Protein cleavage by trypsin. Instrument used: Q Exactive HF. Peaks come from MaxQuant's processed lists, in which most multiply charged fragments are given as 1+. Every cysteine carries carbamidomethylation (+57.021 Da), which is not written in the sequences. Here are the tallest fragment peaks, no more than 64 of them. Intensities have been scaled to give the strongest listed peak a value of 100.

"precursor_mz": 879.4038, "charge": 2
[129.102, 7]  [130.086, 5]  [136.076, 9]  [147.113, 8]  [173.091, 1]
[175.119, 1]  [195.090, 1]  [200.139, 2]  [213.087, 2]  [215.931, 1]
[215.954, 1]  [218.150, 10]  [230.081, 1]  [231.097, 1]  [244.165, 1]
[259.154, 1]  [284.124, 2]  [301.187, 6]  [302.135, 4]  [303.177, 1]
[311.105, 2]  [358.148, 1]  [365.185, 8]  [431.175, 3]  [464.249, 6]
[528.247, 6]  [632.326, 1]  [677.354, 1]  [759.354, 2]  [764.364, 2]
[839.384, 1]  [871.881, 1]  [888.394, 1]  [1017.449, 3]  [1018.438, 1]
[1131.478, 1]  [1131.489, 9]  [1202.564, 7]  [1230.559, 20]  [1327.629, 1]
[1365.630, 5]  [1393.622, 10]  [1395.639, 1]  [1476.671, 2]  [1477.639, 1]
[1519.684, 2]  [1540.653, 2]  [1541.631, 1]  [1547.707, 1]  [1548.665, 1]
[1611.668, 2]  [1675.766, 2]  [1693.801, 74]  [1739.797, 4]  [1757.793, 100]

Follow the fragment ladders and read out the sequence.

The precursor at m/z 879.4038, charge 2+, has a neutral mass of 1756.793 Da.

y ions, from the C-terminus, starting at water plus a proton (19.018):
y1 147.113: +128.095 = K
y2 218.150: +71.037 = A
y3 365.185: +147.035 = M(+15.99)
y4 528.247: +163.062 = Y
y? 1327.629: +799.382 = a gap, left open
Subtracting the last y ion from MH+: 430.17 = a gap, left open

b ladder as read from the N-terminus, with a proton (1.007) as the base:
b2 231.097: +230.090 = a gap that may be E + T, or M + V (this step gives no order)
b3 302.135: +71.038 = A
b4 431.175: +129.040 = E
b? 759.354: +328.179 = a gap, left open
b? 888.394: +129.040 = E
b? 1017.449: +129.055 = E
b? 1131.489: +114.040 = N
b? 1230.559: +99.070 = V
b? 1393.622: +163.063 = Y
b? 1540.653: +147.031 = M(+15.99)
Mass difference, last b ion to MH+ minus H2O: 199.14 = a gap that may be A + K (this step gives no order)

So far the sequence reads [230.090 Da]AE[328.179 Da]EENVYM(+15.99)AK, with masses in place of the unread parts.

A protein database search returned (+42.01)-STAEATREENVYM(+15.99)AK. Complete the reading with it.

(+42.01)-ST weighs 230.090, for the gap of 230.090.
ATR weighs 328.186, for the gap of 328.179.
Calculated mass 1756.794 Da; observed 1756.793 Da.

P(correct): 0.99
Fragment assignments: precursor 1757.793, b11 1230.559, b12 1393.622, y2 218.150, Y immonium 136.076, b10 1131.489, y1 147.113, y3 365.185, a11 1202.564, y1-H2O 129.102, y3-CH4SO 301.187, y4-CH4SO 464.249, y4 528.247, a12 1365.630, y1-NH3 130.086, b3 302.135, b9 1017.449, b4 431.175, b2-H2O 213.087, b3-H2O 284.124, y13++ 764.364, y2-H2O 200.139, b13 1540.653, b7 759.354, b8 888.394, b2 231.097, y11 1327.629